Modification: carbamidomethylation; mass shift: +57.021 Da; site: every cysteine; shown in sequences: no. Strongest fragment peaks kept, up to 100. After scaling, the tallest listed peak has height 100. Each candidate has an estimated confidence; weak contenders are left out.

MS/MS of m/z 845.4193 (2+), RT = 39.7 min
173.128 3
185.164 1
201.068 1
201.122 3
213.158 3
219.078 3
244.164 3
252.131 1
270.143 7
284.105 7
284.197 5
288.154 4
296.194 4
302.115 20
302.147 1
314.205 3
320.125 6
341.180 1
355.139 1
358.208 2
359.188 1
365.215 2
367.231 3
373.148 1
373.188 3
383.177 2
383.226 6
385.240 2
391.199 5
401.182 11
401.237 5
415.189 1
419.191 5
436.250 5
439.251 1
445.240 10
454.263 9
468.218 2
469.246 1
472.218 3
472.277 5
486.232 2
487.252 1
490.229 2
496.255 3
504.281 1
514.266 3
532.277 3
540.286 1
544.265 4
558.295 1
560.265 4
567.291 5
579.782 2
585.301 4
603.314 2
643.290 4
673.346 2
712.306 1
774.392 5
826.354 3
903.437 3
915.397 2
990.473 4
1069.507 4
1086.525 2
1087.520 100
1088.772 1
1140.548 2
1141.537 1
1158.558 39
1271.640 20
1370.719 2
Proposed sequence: MSTVLAPSQ[Deamidated]TLDSNPK, 0.99
Calculated mass: 1688.8291 Da
Mass error: -3.0 ppm
Backbone bonds with an ion: 13 of 15
Residues the ladder does not order: M1-S2, P15-K16
Explained peaks: 173.128 int. TV-CO, 185.164 int. VL-CO, 201.068 b2-H2O+, 201.122 int. TV, 213.158 int. VL, 219.078 b2+, 244.164 y2+, 270.143 int. STV-H2O, 284.197 int. VLA, 288.154 int. STV, 296.194 int. TVL-H2O, 302.115 b3-H2O+, 314.205 int. TVL, 320.125 b3+, 341.180 y3-NH3+, 358.208 y3+, 385.240 int. TVLA, 391.199 a4+, 401.182 b4-H2O+, 401.237 int. STVL, 419.191 b4+, 445.240 y4+, 504.281 a5+, 514.266 b5-H2O+, 532.277 b5+, 544.265 y10++, 560.265 y5+, 579.782 y11++, 585.301 b6-H2O+, 603.314 b6+, 643.290 int. PSQ[Deamidated]TLD, 673.346 y6+, 774.392 y7+, 903.437 y8+, 990.473 y9+, 1069.507 y10-H2O+, 1087.520 y10+, 1140.548 y11-H2O+, 1141.537 y11-NH3+, 1158.558 y11+, 1271.640 y12+, 1370.719 y13+

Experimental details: Species of origin: Homo sapiens. enzyme=trypsin. Fragment ions were generated by HCD.